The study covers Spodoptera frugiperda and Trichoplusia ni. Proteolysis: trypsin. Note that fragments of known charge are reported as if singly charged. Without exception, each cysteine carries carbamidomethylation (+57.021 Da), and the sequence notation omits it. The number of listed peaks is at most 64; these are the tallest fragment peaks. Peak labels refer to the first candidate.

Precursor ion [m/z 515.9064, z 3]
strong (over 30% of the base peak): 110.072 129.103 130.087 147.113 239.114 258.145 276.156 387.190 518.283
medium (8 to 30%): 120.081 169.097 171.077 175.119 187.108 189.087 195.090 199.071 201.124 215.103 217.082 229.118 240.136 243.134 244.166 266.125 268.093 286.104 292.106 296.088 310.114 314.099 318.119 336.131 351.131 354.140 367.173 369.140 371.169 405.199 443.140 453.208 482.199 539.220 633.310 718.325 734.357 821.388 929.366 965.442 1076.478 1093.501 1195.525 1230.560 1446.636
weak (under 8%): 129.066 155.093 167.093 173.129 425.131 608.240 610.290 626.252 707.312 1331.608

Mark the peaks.
147.113: y1 +K, 276.156: y2 +E, 405.199: y3 +E, 518.283: y4 +L, 633.310: y5 +D, 734.357: y6 +T, 821.388: y7 +S, 965.442: y9 +GS, 1093.501: y10 +Q, 1230.560: y11 +H, 1331.608: y12 +T, 1446.636: y13 +D, 215.103: b2 +VD, 453.208: b4 +TH, 129.103: y1-H2O, 130.087: y1-NH3, 258.145: y2-H2O, 387.190: y3-H2O, 1076.478: y10-NH3, 707.312: b7-H2O, 187.108: a2, 171.077: ST-H2O internal, 189.087: ST internal, 199.071: DT-H2O internal, 201.124: DL-CO internal, 217.082: DT internal, 229.118: DL internal, 239.114: TH internal, 243.134: LE internal, 266.125: HQ internal, 336.131: DTH-H2O internal, 354.140: DTH internal, 367.173: THQ internal, 482.199: DTHQ internal, 110.072: imm(H)

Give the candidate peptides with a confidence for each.
VDTHQGSSTDLEEK (confident)

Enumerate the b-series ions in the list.
b2 and b4.

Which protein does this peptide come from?
2-(3-amino-3-carboxypropyl)histidine synthase subunit 2 (LOC118270826, A0A9R0EKY6, Spodoptera frugiperda), residues 396 to 409 (other genes whose proteins hold it: 1).

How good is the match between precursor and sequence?
From the calculated m/z, 515.9058, an error of +1.2 ppm follows.

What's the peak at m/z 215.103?
The identity of the m/z 215.103 peak is b2: the first 2 residues (VD), charge 1+.